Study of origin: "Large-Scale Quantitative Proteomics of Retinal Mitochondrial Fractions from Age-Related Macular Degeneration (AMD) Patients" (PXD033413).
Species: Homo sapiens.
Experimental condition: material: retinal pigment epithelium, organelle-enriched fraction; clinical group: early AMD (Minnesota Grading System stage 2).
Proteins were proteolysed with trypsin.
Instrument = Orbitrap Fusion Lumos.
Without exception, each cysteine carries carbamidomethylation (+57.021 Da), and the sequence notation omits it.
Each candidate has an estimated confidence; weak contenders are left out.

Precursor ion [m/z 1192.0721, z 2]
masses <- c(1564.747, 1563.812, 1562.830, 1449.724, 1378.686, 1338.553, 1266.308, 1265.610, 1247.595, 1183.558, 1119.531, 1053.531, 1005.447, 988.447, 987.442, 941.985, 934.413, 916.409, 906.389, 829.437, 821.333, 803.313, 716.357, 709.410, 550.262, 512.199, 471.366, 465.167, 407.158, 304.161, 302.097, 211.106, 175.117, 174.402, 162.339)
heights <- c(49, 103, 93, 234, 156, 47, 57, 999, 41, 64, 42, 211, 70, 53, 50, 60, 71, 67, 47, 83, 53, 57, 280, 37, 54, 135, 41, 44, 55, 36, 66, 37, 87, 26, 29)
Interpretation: EVGEDYQIAIPDSHLPVSEER
Confidence: 90%
Alternative assignments: nothing close
PTMs: none; Chemical formula: C103H159N27O38; Calculated monoisotopic mass: 2382.1339 Da; Explained intensity: 84%; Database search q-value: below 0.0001; Protein's organism: Homo sapiens; Neutral mass: 2382.130 Da; Residues the ladder does not order: E1-Q7, P11-D12, S13-H14, P16-E19
Annotation:
175.12: y1
304.16: y2
716.36: y6
829.44: y7
1053.53: y9
1265.61: y11
1378.69: y12
1449.72: y13
1562.83: y14
821.33: b7
934.41: b8
1005.45: b9
1247.60: y11-H2O
211.11: b2-H2O
512.20: b5-H2O
803.31: b7-H2O
916.41: b8-H2O
987.44: b9-H2O
1183.56: precursor-NH3^2
302.10: int GED
407.16: int DYQ
550.26: int PDSHL
988.45: b9-H2O iso1